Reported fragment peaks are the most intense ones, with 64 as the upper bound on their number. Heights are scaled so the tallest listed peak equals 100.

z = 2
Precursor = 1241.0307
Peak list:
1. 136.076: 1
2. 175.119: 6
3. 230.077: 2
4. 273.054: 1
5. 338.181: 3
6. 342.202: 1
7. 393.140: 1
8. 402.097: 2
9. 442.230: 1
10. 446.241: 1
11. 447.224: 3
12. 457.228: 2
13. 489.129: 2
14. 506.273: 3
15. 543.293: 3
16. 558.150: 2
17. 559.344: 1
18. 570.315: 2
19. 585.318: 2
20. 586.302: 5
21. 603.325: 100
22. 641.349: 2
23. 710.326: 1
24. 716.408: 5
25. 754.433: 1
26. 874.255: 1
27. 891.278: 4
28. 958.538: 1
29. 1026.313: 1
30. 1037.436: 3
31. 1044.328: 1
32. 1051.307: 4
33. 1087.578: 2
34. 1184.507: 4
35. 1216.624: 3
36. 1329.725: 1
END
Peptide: C(pyrocam)EESSSNNC(cam)TLEEELLPPAYR (prob. 75%); or something else (prob. 25%)
Matched peaks:
175.12 y1
338.18 y2
506.27 y4
603.33 y5
716.41 y6
958.54 y8
1087.58 y9
1216.62 y10
273.05 b2
402.10 b3
489.13 b4
891.28 b8
1051.31 b9
586.30 y5-NH3
558.15 b5-H2O
874.26 b8-NH3
136.08 immonium Y

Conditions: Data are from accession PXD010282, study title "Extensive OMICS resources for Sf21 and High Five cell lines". The study covers Spodoptera frugiperda and Trichoplusia ni. Sample details: strain: Sf21; material: cells; extract: tryptic peptides, high pH reversed-phase prefractionated; method: MaxQuant Andromeda peak list, HCD FTMS. Proteins were proteolysed with trypsin. Peaks come from MaxQuant's processed lists, in which most multiply charged fragments are given as 1+.